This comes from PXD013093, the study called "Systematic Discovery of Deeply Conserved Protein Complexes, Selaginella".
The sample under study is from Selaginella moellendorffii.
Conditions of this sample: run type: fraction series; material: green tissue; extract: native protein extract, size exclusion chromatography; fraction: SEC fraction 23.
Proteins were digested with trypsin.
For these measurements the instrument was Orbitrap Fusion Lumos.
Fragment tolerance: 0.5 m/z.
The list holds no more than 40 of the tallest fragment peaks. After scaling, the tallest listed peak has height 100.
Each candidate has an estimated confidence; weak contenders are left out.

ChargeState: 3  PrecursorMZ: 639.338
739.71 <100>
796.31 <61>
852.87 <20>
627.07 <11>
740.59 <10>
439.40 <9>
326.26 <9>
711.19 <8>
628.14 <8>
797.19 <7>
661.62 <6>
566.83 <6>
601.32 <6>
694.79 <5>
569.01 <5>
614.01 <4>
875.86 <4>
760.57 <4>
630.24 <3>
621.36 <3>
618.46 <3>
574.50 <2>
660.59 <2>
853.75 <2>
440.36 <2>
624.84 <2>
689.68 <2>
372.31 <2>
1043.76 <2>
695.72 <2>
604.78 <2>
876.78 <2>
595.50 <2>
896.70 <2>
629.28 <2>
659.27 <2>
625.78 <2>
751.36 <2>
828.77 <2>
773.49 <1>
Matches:
1. DPILGVTEAFLADSDPKK, 0.99
Modified residues: none | Calculated mass: 1914.9939 Da | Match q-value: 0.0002 | Neutral mass: 1914.992 Da | Order not shown by the fragments: T7-F10, A12-D13, S14-D15, P16-K18
Annotated peaks:
y14++	739.71
y15++	796.31
y16++	852.87
b4	439.40
b3	326.26
y13++	711.19
y12++	661.62
y17+++	601.32
y16+++	569.01
y7	760.57
y5	574.50
b4 M+1	440.36
y3	372.31
b10	1043.76
b6	595.50